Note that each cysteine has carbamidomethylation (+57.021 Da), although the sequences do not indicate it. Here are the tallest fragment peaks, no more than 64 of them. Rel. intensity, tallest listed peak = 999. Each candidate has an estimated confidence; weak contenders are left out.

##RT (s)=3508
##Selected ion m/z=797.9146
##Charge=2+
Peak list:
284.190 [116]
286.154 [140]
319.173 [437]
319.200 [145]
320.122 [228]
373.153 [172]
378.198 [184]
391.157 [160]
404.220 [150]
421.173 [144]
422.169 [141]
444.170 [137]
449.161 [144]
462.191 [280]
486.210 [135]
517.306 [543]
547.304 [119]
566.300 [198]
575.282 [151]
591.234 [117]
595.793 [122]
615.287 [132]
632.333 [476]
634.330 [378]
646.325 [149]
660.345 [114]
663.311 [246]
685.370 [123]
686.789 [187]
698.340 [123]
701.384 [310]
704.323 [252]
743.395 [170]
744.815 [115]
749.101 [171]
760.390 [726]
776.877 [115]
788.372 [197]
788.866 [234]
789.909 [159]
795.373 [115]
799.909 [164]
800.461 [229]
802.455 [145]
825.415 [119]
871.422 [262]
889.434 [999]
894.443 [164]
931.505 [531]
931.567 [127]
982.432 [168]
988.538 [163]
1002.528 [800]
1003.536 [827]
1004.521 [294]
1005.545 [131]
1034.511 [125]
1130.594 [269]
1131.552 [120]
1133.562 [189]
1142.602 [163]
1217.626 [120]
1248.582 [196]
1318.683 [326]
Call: YLTSQAMVDNLALR
Probability: 0.99
Modifications: none
Elemental formula: C69H115N19O22S
Monoisotopic mass: 1593.8185 Da
Explained intensity: 28%
Backbone bonds with an ion: 7 of 13
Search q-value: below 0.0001
Protein: Enoyl-CoA hydratase domain-containing protein 3, mitochondrial (ECHDC3, Q96DC8)
Organism: Homo sapiens
Precursor neutral mass: 1593.815 Da
Peak assignments:
b3 378.198
b5-H2O 575.282
b6-H2O 646.325
y6 701.384
b7 795.373
y7 800.461
b8 894.443
y8 931.505
y9 1002.528
y9 isotope 1003.536
y10 1130.594
y11 1217.626
y12 1318.683

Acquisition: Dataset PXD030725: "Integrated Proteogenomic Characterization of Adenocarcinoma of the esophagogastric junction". Material from Homo sapiens was analysed. Sample details: material: esophagogastric junction tissue. The enzyme used for digestion was trypsin. For these measurements the instrument was autoflex.